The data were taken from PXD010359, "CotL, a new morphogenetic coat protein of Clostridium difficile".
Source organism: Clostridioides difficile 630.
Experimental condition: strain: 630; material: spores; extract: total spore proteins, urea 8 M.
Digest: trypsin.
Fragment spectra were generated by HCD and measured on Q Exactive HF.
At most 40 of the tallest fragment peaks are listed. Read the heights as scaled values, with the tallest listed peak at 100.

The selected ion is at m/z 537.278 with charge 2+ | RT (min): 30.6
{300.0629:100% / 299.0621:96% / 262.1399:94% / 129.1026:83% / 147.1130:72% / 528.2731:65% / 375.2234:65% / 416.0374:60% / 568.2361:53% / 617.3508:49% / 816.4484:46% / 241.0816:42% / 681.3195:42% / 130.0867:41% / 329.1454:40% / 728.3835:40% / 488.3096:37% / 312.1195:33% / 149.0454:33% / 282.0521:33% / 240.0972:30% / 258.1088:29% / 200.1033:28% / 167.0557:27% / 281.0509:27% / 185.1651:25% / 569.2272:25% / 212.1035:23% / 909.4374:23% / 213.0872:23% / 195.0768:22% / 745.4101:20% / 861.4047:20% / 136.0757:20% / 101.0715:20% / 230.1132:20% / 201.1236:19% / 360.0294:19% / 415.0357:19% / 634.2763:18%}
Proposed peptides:
1. QEAQEILDK (confidence 0.99)
Formula: C45H76N12O18 | Share of listed intensity explained: 62% | Precursor neutral mass: 1072.541 Da | Residues the ladder does not order: Q1-E2
Explained peaks: a1 = 101.0715 | y1-H2O = 129.1026 | y1-NH3 = 130.0867 | y1 = 147.1130 | int(AQ) = 200.1033 | a2 = 230.1132 | b2-H2O = 240.0972 | b2-NH3 = 241.0816 | b2 = 258.1088 | y2 = 262.1399 | b3-NH3 = 312.1195 | b3 = 329.1454 | y3 = 375.2234 | y4 = 488.3096 | p-H2O(2+) = 528.2731 | b5-H2O = 568.2361 | y5 = 617.3508 | b6-H2O = 681.3195 | y6-NH3 = 728.3835 | y6 = 745.4101 | y7 = 816.4484 | b8-H2O = 909.4374